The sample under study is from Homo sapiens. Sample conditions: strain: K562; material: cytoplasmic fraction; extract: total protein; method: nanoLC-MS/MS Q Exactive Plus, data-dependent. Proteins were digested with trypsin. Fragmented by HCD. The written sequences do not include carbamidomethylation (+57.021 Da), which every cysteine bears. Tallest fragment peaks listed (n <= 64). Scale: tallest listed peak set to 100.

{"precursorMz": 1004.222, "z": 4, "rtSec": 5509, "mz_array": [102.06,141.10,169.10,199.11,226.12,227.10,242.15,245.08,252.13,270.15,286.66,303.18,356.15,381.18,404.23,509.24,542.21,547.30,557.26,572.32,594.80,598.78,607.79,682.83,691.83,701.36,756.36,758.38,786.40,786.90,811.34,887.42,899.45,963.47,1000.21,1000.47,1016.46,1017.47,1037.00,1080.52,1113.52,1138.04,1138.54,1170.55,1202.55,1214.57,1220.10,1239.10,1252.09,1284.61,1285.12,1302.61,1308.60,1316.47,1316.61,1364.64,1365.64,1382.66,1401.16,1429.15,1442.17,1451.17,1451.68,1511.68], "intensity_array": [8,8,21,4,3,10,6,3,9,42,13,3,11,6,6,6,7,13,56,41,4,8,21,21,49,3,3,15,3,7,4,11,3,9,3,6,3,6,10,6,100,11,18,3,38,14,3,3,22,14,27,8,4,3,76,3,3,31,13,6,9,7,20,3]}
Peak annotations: 303.18 is y2 +QR, 404.23 is y3 +T, 572.32 is y5 +PA, 286.66 is y5²⁺, 701.36 is y6 +E, 758.38 is y7 +G, 887.42 is y8 +E, 1016.46 is y9 +E, 1113.52 is y10 +P, 557.26 is y10²⁺, 1214.57 is y11 +T, 607.79 is y11²⁺, 1382.66 is y13 +PA, 691.83 is y13²⁺, 756.36 is y14²⁺ +E, 547.30 is b4, 1017.47 is b8, 509.24 is b8²⁺, 786.40 is b13²⁺, 899.45 is b15²⁺ +PE, 963.47 is b16²⁺ +Q, 1037.00 is b17²⁺ +F, 1080.52 is b18²⁺ +S, 1138.04 is b19²⁺ +D, 1202.55 is b20²⁺ +E, 1252.09 is b21²⁺ +V, 1316.61 is b22²⁺ +E, 598.78 is y11-H2O²⁺, 1364.64 is y13-H2O, 682.83 is y13-H2O²⁺, 1000.47 is b8-NH3, 1170.55 is b10-NH3, 1442.17 is b25-H2O²⁺, 141.10 is int PA-CO, 169.10 is int PA, 199.11 is int TP, 226.12 is int QP, 227.10 is int PE, 245.08 is int DE, 252.13 is int PAT-H2O, 270.15 is int PAT, 356.15 is int PEE, 542.21 is int PEEGE, 102.06 is E immonium, 1138.54 is b19²⁺ M+1, 1365.64 is y13-H2O M+1
Proposed peptide: RYVQPPEM[Oxidation]IGPMRPEQFSDEVEPATPEEGEPATQR
Match confidence: 0.99
Modifications: oxidation on M8
Backbone bonds with an ion: 20 of 34
Observed mass: 4012.859 Da
Residues whose order the peaks leave open: R1-Q4, P5-M8, I9-R13, P14-E15, P23-A24, P31-A32, Q34-R35